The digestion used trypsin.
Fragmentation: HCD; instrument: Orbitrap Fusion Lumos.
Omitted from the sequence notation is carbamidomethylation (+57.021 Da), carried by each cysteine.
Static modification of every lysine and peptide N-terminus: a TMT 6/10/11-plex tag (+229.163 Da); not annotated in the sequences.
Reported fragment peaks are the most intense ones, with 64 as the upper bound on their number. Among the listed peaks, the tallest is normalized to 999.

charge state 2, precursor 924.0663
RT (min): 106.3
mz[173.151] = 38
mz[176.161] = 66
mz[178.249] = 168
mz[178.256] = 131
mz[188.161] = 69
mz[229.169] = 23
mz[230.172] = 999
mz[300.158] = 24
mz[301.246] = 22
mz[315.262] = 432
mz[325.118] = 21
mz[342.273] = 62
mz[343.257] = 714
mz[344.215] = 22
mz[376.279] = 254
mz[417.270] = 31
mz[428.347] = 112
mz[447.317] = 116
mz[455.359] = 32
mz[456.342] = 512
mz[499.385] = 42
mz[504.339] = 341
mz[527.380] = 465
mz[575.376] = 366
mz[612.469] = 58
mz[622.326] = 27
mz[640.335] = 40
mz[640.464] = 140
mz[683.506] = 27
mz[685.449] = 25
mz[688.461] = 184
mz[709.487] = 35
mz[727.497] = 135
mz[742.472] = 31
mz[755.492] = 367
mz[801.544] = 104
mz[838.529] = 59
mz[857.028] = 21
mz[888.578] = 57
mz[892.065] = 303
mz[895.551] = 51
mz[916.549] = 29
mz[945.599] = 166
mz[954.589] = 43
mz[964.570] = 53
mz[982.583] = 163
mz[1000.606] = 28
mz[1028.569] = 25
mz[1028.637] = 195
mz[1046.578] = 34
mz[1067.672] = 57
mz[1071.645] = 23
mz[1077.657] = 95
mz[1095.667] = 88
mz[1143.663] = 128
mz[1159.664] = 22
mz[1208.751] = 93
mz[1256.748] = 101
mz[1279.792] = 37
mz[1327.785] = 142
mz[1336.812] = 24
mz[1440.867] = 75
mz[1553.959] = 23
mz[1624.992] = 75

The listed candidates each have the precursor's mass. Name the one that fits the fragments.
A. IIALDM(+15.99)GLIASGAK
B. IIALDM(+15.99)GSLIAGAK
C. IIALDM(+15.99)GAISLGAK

B
Compare the matched b and y ions: 11 for A, 15 for B and 11 for C.

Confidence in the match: very strong, 99%
Peak assignments: 376.279 [y1] | 447.317 [y2] | 504.339 [y3] | 575.376 [y4] | 688.461 [y5] | 801.544 [y6] | 888.578 [y7] | 945.599 [y8] | 343.257 [b1] | 456.342 [b2] | 527.380 [b3] | 640.464 [b4] | 755.492 [b5] | 1046.578 [b8] | 1159.664 [b9] | 1028.637 [y9-CH4SO] | 1143.663 [y10-CH4SO] | 1256.748 [y11-CH4SO] | 1327.785 [y12-CH4SO] | 1440.867 [y13-CH4SO] | 838.529 [b6-CH4SO] | 895.551 [b7-CH4SO] | 982.583 [b8-CH4SO] | 1028.569 [b8-H2O] | 1095.667 [b9-CH4SO] | 1208.751 [b10-CH4SO] | 1279.792 [b11-CH4SO] | 1336.812 [b12-CH4SO] | 315.262 [a1] | 428.347 [a2] | 499.385 [a3] | 612.469 [a4] | 727.497 [a5] | 892.065 [parent-CH4SO++] | 300.158 [int. ALD] | 230.172 [cleaved tag]